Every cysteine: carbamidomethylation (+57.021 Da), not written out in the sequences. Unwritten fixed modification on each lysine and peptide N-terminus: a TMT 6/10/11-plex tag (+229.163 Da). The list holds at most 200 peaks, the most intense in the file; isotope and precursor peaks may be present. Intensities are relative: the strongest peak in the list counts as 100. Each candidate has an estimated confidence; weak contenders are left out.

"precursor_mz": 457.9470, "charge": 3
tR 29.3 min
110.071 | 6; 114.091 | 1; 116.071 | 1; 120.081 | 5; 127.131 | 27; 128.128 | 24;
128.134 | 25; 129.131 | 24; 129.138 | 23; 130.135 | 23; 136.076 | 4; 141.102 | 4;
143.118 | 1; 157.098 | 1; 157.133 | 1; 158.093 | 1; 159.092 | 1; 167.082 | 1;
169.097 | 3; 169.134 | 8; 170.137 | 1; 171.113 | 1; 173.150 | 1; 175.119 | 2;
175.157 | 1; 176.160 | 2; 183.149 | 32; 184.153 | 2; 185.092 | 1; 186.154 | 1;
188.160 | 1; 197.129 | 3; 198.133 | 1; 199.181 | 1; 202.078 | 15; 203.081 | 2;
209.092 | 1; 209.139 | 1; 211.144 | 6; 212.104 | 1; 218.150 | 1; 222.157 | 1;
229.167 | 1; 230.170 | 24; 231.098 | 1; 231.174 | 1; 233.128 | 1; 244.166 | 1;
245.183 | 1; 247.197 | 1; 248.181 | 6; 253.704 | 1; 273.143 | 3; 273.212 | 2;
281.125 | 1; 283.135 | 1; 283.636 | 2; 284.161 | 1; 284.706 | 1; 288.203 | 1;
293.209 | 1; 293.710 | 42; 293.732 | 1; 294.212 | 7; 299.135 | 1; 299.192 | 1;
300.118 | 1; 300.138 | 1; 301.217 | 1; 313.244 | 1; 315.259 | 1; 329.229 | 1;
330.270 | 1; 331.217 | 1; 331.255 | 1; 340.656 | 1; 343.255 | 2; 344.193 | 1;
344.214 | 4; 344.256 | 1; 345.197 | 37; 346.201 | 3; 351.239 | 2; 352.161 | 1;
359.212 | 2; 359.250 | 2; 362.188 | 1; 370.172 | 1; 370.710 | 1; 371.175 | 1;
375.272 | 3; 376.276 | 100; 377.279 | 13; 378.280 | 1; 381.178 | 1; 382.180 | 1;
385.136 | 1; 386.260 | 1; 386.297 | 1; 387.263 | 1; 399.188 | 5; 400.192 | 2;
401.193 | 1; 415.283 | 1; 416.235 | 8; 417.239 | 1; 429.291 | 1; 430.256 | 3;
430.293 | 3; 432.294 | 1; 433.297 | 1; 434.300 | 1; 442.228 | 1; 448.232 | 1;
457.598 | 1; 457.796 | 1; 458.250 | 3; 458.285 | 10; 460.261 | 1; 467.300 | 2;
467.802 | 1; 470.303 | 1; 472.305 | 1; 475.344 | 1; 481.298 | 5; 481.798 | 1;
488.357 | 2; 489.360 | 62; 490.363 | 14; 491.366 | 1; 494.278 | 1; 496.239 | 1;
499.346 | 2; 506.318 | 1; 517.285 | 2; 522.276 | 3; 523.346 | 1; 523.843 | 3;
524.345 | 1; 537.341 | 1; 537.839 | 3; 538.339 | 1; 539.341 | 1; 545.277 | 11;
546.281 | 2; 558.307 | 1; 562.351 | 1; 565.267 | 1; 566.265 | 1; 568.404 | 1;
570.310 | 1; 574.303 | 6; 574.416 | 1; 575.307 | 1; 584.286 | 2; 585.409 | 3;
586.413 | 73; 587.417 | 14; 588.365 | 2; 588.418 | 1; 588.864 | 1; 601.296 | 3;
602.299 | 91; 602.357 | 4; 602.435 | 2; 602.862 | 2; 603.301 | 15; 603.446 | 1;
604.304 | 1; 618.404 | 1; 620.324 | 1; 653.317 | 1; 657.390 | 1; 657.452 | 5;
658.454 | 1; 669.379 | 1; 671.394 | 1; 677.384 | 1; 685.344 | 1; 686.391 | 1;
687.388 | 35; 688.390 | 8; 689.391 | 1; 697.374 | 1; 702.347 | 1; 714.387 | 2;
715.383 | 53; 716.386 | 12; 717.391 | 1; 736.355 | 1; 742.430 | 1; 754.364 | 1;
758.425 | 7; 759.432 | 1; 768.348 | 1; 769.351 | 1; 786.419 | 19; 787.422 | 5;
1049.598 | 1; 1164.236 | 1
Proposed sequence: N[+0.9840]AEGLAPIK
Estimated confidence: secure, 99%
Modifications: deamidation on N1 | Calculated monoisotopic mass: 1370.8175 Da | Error: +1.2 ppm | Intensity explained: 79% | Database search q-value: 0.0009
Peak annotations: 376.276 [y1], 489.360 [y2], 245.183 [y2^2], 586.413 [y3], 293.710 [y3^2], 657.452 [y4], 329.229 [y4^2], 345.197 [b1], 416.235 [b2], 545.277 [b3], 602.299 [b4], 715.383 [b5], 786.419 [b6], 359.250 [y1-NH3], 568.404 [y3-H2O], 584.286 [b4-H2O], 697.374 [b5-H2O], 517.285 [a3], 574.303 [a4], 687.388 [a5], 758.425 [a6], 141.102 [int AP-CO], 143.118 [int GL-CO], 169.097 [int AP], 171.113 [int GL], 183.149 [int PI-CO], 211.144 [int PI], 230.170 [whole tag], 127.131 [reporter ion], 128.128 [reporter ion], 128.134 [reporter ion], 129.131 [reporter ion], 129.138 [reporter ion], 130.135 [reporter ion], 184.153 [int PI-CO iso1], 231.174 [whole tag iso1], 294.212 [y3^2 iso1], 346.201 [b1 iso1], 377.279 [y1 iso1], 378.280 [y1 iso2], 417.239 [b2 iso1], 490.363 [y2 iso1], 491.366 [y2 iso2], 546.281 [b3 iso1], 575.307 [a4 iso1], 587.417 [y3 iso1], 588.418 [y3 iso2], 658.454 [y4 iso1], 688.390 [a5 iso1], 689.391 [a5 iso2], 716.386 [b5 iso1], 717.391 [b5 iso2], 759.432 [a6 iso1], 787.422 [b6 iso1]

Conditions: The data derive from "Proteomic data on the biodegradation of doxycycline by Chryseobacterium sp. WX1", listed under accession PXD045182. Source species: Chryseobacterium sp. P567. The sample: strain: WX1; material: cells; time: 24 h; medium: doxycycline degradation medium. The digest was prepared with trypsin. Fragment spectra were generated by HCD and measured on Orbitrap Exploris 480.